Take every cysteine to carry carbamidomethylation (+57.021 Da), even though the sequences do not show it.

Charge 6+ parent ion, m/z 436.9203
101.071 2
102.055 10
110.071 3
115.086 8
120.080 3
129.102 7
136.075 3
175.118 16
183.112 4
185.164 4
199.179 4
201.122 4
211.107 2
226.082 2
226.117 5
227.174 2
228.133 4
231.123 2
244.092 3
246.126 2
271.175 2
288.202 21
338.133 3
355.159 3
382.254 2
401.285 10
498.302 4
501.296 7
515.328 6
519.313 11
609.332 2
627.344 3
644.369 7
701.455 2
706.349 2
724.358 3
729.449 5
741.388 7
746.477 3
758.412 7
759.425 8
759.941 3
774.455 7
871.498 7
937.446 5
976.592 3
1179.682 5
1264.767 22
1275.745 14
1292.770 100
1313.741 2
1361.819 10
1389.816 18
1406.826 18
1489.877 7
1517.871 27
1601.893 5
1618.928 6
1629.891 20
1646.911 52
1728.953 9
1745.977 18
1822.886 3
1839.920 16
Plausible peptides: {"RPKHPIKHQGLPQEVLNENLLR": "99%"}
Mods: none
Elemental formula: C116H194N38O31
Share of listed intensity explained: 79%
Bond coverage: 15 of 21
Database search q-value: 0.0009
Source protein: Alpha-S1-casein (CSN1S1, P02662)
Residues whose order the peaks leave open: R1-K3, P5-I6, K7-G10
Ion assignments:
mz,ion
101.071,Q immonium
102.055,E immonium
110.071,H immonium
175.118,y(1)
199.179,internal-LL-CO
226.082,internal-NE-H2O
226.117,internal-PQ
227.174,internal-LL
228.133,internal-LN
244.092,internal-NE
271.175,y(2)-NH3
288.202,y(2)
355.159,internal-PQE
382.254,b(3)
401.285,y(3)
498.302,y(4)-NH3
515.328,y(4)
519.313,b(4)
627.344,y(5)-NH3
644.369,y(5)
701.455,a(6)
729.449,b(6)
741.388,y(6)-NH3
758.412,y(6)
871.498,y(7)
976.592,b(8)-H2O
1179.682,b(10)
1264.767,a(11)
1275.745,b(11)-NH3
1292.770,b(11)
1361.819,a(12)
1389.816,b(12)
1489.877,a(13)
1517.871,b(13)
1618.928,a(14)
1629.891,b(14)-NH3
1646.911,b(14)
1728.953,b(15)-NH3
1745.977,b(15)

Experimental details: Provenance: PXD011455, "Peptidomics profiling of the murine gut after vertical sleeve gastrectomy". The sample is from Mus musculus. The sample: extract: 80% acetonitrile supernatant, HLB solid phase extraction, reduced and alkylated peptides. Protease: none. The measurements were made on Q Exactive.